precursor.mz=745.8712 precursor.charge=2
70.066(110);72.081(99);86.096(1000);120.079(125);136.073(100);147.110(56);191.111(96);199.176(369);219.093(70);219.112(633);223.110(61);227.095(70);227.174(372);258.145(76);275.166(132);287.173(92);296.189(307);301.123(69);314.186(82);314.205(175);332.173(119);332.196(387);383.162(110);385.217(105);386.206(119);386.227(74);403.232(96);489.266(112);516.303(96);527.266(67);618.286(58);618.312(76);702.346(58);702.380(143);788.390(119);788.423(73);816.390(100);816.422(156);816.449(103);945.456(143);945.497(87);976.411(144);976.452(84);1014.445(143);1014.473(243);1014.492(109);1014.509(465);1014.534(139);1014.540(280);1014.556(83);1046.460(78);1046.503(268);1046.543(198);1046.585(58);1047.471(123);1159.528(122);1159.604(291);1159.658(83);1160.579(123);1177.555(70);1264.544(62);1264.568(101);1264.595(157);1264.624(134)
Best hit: ILSYPEAVENEVK [99%]
Monoisotopic mass: 1489.7664 Da
Species: Limosilactobacillus reuteri
Observed mass: 1489.728 Da
Stretches of unproven order: P5-E6, A7-V8, N10-V12
Explained peaks:
m/z 70.066: P immonium
m/z 72.081: V immonium
m/z 86.096: L/I immonium
m/z 136.073: Y immonium
m/z 147.110: y1+
m/z 199.176: a2+
m/z 227.174: b2+
m/z 296.189: b3-H2O+
m/z 314.205: b3+
m/z 386.206: y7-NH3++
m/z 489.266: y4+
m/z 618.312: y5+
m/z 788.423: y7+
m/z 1014.509: y9+
m/z 1159.528: y10-H2O+
m/z 1160.579: y10-NH3+
m/z 1177.555: y10+
m/z 1264.595: y11+

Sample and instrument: Sample conditions: organism: Lactobacillus reuteri; strain: ATCC 23272; material: cell pellet; time: 60 h growth; medium: MRS broth, anaerobic. Proteolytic enzyme: trypsin. Acquisition was done on TripleTOF 5600.